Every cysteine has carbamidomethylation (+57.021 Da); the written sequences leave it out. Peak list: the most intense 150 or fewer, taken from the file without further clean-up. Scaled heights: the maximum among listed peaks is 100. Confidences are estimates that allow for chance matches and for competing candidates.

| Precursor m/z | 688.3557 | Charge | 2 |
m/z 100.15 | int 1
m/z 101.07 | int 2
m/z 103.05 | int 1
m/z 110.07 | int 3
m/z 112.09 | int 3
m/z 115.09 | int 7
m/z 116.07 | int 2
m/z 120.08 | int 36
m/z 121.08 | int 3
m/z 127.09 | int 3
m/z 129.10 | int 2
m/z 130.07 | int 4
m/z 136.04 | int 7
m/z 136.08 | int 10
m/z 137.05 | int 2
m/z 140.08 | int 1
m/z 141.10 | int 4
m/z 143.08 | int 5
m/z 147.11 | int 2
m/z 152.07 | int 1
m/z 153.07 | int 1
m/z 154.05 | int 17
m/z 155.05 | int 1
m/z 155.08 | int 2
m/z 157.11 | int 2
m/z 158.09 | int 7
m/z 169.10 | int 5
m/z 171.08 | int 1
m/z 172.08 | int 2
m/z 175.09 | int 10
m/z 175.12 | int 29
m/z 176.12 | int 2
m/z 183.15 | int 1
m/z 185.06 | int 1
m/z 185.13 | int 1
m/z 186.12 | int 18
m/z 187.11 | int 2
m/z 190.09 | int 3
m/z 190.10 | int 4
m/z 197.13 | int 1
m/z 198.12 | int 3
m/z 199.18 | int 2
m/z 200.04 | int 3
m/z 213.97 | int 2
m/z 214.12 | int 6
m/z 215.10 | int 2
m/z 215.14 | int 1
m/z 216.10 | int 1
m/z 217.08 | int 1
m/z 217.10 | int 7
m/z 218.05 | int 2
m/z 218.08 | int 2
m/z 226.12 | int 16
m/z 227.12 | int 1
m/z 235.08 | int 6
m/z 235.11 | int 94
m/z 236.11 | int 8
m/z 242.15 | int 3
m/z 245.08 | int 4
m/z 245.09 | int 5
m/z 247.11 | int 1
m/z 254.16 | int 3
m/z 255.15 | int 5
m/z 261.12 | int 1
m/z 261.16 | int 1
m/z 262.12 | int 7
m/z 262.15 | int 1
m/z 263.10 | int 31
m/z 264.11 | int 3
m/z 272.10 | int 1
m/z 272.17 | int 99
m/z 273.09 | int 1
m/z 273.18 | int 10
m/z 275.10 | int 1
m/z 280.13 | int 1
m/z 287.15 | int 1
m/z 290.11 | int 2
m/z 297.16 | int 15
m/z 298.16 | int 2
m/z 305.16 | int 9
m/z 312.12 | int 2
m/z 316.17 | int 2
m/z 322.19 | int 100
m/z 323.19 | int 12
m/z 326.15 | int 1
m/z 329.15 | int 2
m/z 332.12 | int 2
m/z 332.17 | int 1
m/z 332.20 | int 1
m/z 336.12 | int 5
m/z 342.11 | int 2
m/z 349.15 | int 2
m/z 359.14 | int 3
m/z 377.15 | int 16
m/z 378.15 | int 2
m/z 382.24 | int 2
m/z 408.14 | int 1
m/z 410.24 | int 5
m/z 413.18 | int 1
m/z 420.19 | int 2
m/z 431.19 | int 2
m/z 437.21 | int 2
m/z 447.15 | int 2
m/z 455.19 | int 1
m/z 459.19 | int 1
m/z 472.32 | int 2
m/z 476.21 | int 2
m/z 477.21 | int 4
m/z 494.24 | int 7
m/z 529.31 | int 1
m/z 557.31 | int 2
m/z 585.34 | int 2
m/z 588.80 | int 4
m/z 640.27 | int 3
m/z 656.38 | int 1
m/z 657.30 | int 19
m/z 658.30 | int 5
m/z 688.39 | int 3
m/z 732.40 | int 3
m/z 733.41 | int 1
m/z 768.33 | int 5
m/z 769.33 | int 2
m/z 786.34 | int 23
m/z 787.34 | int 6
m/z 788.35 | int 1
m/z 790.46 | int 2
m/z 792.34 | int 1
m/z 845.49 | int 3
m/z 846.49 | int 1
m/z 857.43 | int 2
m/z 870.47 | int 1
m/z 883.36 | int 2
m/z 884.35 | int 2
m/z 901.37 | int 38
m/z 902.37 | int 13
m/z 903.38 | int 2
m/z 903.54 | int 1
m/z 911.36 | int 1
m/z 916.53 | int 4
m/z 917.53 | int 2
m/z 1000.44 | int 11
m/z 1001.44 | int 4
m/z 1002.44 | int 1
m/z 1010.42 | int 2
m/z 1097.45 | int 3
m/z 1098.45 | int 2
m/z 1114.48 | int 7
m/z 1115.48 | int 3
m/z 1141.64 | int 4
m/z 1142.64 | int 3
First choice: SM[Oxidation]PQALFVVDPR, high
Elemental formula: C61H98N16O18S
Calculated monoisotopic mass: 1374.6966 Da
Explained intensity: 27%
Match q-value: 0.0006
From protein: Small ribosomal subunit protein uS2 (rpsB, P66543)
Location: 156-167
Taxon: Staphylococcus aureus
Measured neutral mass: 1374.697 Da
Fragment ions:
imm Q	101.07
imm R-NH3	112.09
imm F	120.08
imm F M+1	121.08
y1-H2O	157.11
y1-NH3	158.09
b2-CH4SO	171.08
y1	175.12
y1 M+1	176.12
b2	235.08
y2-H2O	254.16
y2-NH3	255.15
y2	272.17
y2 M+1	273.18
int PQA	297.16
int PQA M+1	298.16
b3	332.12
int ALF	332.20
int PQAL	410.24
int PQALF	557.31
y5	585.34
int PQALFV	656.38
y6	732.40
y6 M+1	733.41
y7	845.49
y7 M+1	846.49
y8	916.53
y8 M+1	917.53
y10	1141.64
y10 M+1	1142.64
Likely interfering peptide: DFNVDEYGDFR/2 at m/z 688.79, with b2 263.10, y2 322.19, b3 377.15, y3 437.21, b4 476.21, y4 494.24, y5 657.30, y6 786.34, y7 901.37, y8 1000.44, y9 1114.48

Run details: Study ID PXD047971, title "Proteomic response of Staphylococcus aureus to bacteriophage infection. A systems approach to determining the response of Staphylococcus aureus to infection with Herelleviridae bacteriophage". Species of origin: Staphylococcus aureus. Cleavage enzyme: trypsin. The mass spectrometer was Q Exactive HF.